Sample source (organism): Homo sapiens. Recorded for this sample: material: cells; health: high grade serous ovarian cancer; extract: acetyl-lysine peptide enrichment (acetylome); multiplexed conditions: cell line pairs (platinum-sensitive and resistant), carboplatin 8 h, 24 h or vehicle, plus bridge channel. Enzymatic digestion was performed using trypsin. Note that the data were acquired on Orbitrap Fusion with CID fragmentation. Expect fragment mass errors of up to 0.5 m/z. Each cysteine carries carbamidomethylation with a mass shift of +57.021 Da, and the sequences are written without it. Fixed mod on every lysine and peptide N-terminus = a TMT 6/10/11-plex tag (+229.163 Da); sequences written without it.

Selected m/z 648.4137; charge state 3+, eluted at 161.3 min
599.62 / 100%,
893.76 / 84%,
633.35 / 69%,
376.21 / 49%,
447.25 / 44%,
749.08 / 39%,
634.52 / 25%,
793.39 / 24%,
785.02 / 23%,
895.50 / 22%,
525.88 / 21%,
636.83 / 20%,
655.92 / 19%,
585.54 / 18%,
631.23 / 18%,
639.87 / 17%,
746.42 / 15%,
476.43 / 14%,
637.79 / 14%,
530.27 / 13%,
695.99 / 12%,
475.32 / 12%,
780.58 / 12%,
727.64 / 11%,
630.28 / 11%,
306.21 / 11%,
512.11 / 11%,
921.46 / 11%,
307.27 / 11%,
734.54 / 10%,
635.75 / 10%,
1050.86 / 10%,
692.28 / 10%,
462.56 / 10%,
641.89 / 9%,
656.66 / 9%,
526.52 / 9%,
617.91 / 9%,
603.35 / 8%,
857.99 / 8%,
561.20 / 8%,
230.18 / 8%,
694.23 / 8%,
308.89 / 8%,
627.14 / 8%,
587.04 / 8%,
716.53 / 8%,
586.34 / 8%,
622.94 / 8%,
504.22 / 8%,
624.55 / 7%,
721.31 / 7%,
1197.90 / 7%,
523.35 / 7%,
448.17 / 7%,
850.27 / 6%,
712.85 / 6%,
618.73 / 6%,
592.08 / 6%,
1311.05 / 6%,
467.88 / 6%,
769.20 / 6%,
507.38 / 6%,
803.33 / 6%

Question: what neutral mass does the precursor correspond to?
The neutral mass is 1942.219 Da, from (m/z − 1.00728) × 3.

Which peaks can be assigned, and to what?
y1 +K at 376.21, y2 +A at 447.25, y3 +W at 633.35, y4 +I at 746.42, y11²⁺ at 793.39, b6²⁺ at 476.43, b7²⁺ +V at 525.88, b8 +F at 1197.90, b8²⁺ at 599.62, b9²⁺ +I at 655.92, b10²⁺ +W at 749.08, y2 M+1 at 448.17, y3 M+1 at 634.52

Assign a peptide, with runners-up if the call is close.
#1 ELRPLLVFIWAK (99%)

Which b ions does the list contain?
b6, b7, b8, b9 and b10.

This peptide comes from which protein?
Regulatory-associated protein of mTOR (RPTOR, Q8N122), residues 486 to 497.

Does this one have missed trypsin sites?
It has none.

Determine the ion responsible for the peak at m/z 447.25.
That peak, m/z 447.25, is y2: the last 2 residues (AK), charge 1+.